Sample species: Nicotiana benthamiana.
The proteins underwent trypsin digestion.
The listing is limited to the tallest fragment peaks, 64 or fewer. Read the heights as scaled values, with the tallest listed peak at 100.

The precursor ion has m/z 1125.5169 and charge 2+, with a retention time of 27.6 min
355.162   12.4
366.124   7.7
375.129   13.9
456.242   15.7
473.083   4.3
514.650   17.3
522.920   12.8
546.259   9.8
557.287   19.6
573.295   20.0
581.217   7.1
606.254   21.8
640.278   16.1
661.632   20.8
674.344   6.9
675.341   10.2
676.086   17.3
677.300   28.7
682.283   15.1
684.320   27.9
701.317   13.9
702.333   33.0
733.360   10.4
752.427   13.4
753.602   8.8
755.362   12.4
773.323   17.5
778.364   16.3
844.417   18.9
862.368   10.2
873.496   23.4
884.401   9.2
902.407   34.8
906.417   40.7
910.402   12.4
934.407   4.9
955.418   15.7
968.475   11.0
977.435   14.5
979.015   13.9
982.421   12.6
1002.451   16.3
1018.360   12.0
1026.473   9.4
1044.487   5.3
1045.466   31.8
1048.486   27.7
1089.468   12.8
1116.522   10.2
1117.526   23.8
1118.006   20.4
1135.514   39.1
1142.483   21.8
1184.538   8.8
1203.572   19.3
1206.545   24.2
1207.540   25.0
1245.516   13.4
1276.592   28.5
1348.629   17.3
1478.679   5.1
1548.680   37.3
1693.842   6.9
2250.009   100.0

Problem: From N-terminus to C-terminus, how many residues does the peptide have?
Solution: Its length is 22 residues.

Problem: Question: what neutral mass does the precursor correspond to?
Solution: 2249.019 Da. Working: subtract the proton mass 1.00728 from the m/z, then multiply by 2.

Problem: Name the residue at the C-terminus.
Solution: Arginine, symbol R.

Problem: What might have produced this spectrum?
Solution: LSETAEAAEAAASAAQTMNEQR, confident, 99%

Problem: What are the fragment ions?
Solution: 546.26 -> y4, 677.30 -> y5, 684.32 -> b7-H2O, 702.33 -> b7, 755.36 -> b8-H2O, 778.36 -> y6, 884.40 -> b9-H2O, 902.41 -> b9, 906.42 -> y7, 910.40 -> y18²⁺, 955.42 -> b10-H2O, 977.44 -> y8, 1026.47 -> b11-H2O, 1044.49 -> b11, 1048.49 -> y9, 1116.52 -> p-H2O²⁺, 1117.53 -> y10-H2O, 1135.51 -> y10, 1184.54 -> b13-H2O, 1206.55 -> y11, 1207.54 -> y11 iso1, 1348.63 -> y13, 1548.68 -> y15

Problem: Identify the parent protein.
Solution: Switch-associated protein 70 (LOC104237680, A0A1U7XDN1, Nicotiana sylvestris), residues 237 to 258 (shared; other genes: 1).